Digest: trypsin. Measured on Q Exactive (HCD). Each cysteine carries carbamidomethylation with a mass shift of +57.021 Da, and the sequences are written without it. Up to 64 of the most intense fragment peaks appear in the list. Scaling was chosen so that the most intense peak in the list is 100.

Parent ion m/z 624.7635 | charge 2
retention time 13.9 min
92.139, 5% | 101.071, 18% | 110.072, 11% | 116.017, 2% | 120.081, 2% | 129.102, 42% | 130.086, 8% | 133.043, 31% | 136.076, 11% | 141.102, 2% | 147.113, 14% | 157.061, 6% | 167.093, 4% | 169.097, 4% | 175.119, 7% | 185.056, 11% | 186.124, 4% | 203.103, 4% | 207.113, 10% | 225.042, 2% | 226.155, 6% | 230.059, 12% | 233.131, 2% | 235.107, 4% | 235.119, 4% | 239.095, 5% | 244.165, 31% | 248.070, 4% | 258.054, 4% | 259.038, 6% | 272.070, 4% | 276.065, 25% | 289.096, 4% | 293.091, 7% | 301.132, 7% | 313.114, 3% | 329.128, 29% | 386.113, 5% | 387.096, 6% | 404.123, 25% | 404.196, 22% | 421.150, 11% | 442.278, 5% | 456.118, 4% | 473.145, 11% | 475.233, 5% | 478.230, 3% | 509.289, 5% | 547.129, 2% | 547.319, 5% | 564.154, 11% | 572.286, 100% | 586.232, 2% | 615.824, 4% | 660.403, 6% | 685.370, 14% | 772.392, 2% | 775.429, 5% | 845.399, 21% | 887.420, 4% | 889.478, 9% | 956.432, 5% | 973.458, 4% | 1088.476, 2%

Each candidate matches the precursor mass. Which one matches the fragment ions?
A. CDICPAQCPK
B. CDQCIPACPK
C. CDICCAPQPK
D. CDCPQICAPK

B fits best. Ion types: b and y; matched: 6 for A, 12 for B, 5 for C and 6 for D.

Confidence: very strong
Peak labels: 147.11 [y1 +K]; 244.17 [y2 +P]; 404.20 [y3 +C]; 475.23 [y4 +A]; 572.29 [y5 +P]; 685.37 [y6 +I]; 845.40 [y7 +C]; 973.46 [y8 +Q]; 1088.48 [y9 +D]; 276.07 [b2 +CD]; 404.12 [b3 +Q]; 564.15 [b4 +C]; 129.10 [y1-H2O]; 130.09 [y1-NH3]; 226.16 [y2-H2O]; 956.43 [y8-NH3]; 258.05 [b2-H2O]; 386.11 [b3-H2O]; 387.10 [b3-NH3]; 547.13 [b4-NH3]; 133.04 [a1]; 248.07 [a2]; 141.10 [internal-PA-CO]; 169.10 [internal-PA]; 289.10 [internal-QC]; 329.13 [internal-PAC]; 101.07 [Q immonium]